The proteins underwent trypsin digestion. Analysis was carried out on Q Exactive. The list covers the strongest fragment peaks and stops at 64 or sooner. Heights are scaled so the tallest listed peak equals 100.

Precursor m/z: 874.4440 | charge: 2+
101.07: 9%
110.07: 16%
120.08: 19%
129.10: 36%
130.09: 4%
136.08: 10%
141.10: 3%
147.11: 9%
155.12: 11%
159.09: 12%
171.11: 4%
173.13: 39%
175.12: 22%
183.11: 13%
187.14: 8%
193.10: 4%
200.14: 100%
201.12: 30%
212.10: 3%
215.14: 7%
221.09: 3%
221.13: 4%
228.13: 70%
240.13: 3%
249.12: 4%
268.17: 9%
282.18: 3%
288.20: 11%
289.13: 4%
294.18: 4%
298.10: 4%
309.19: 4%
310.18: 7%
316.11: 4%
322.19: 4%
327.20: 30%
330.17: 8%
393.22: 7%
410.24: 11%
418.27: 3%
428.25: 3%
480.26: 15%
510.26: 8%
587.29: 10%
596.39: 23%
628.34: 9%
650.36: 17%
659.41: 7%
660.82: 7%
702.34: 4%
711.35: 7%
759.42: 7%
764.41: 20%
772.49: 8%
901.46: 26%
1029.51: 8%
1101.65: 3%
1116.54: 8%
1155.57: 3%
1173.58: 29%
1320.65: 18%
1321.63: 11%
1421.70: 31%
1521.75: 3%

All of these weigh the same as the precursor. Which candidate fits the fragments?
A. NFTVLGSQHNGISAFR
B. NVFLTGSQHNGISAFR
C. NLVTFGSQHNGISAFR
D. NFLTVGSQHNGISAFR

Answer: C

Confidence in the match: firm
Assignments:
a2: 200.14
b2: 228.13
int(VT-CO): 173.13
y13: 1421.70
b3: 327.20
int(VT): 201.12
y11: 1173.58
y8: 901.46
y1: 175.12
y7: 764.41
Imm-F: 120.08
y12: 1320.65
y6: 650.36
Imm-H: 110.07
y4: 480.26
int(VT-H2O): 183.11
b4-H2O: 410.24
y11(2+): 587.29
Imm-Q: 101.07
y9: 1029.51
y10: 1116.54
b3-NH3: 310.18
y3: 393.22
y12(2+): 660.82
y13(2+): 711.35
int(TF): 249.12
int(TF-CO): 221.13
int(GI): 171.11
b3-H2O: 309.19
y2: 322.19
b7-NH3: 702.34
b4: 428.25
b11: 1155.57